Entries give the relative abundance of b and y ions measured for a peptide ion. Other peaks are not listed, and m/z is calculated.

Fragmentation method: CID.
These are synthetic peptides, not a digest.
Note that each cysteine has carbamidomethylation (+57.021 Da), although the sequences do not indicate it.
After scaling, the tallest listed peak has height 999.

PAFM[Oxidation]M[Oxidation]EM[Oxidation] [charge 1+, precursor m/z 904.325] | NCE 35
295.096	30	y2
316.166	20	b3
442.131	100	y3
463.201	140	b4
589.167	100	y4
610.236	190	b5
736.235	260	y5
739.279	999	b6
807.272	20	y6

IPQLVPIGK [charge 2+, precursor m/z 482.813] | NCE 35
211.144	20	b2
339.203	20	b3
377.745	20	y7^2
414.271	80	y4
426.271	999	y8^2
452.287	30	b4
513.340	40	y5
551.355	30	b5
626.424	60	y6
754.482	90	y7
761.492	10	b7
851.535	20	y8

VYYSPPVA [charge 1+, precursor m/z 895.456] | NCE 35
286.176	20	y3
383.229	999	y4
470.261	230	y5
513.234	10	b4
610.287	70	b5
633.324	70	y6
806.408	539	b7

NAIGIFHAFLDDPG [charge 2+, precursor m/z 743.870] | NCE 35
288.119	180	y3
299.171	100	b3
356.193	40	b4
403.146	70	y4
412.724	20	b8^2
469.277	40	b5
516.230	220	y5
542.801	30	b10^2
600.314	30	b11^2
616.345	20	b6
651.330	230	y12^2
657.828	150	b12^2
663.298	80	y6
686.848	50	y13^2
706.354	230	b13^2
734.336	130	y7
753.404	30	b7
824.441	100	b8
871.394	60	y8
971.510	529	b9
1018.463	170	y9
1084.594	460	b10
1131.547	40	y10
1188.568	330	y11
1199.621	490	b11
1301.652	40	y12
1314.648	999	b12

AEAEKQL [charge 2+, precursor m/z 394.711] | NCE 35
201.087	450	b2
272.124	60	b3
294.671	20	y5^2
359.193	50	y6^2
388.255	50	y3
517.298	120	y4
588.335	999	y5

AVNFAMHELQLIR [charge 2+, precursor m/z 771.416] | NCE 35
285.156	50	b3
288.203	50	y2
401.287	100	y3
432.224	40	b4
454.769	70	y7^2
503.261	90	b5
520.289	40	y8^2
529.346	180	y4
555.808	100	y9^2
571.277	10	b10^2
629.342	210	y10^2
634.302	60	b6
642.430	400	y5
684.361	20	b12^2
686.364	699	y11^2
735.898	110	y12^2
900.403	170	b8
908.531	999	y7
1013.487	130	b9
1039.572	739	y8
1110.609	460	y9
1141.546	140	b10
1254.630	110	b11
1257.677	80	y10
1367.714	170	b12
1371.720	60	y11

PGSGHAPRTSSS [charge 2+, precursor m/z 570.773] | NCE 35
242.114	20	b3
254.119	10	b6^2
299.135	30	b4
353.180	20	y7^2
381.162	20	y4
421.709	100	y8^2
431.220	40	b9^2
436.194	270	b5
450.220	60	y9^2
474.736	100	b10^2
493.736	230	y10^2
507.231	430	b6
518.252	220	b11^2
522.247	290	y11^2
537.263	60	y5
604.284	10	b7
634.315	999	y6
705.353	589	y7
760.385	20	b8
842.411	170	y8
899.433	50	y9
986.465	40	y10
1043.486	20	y11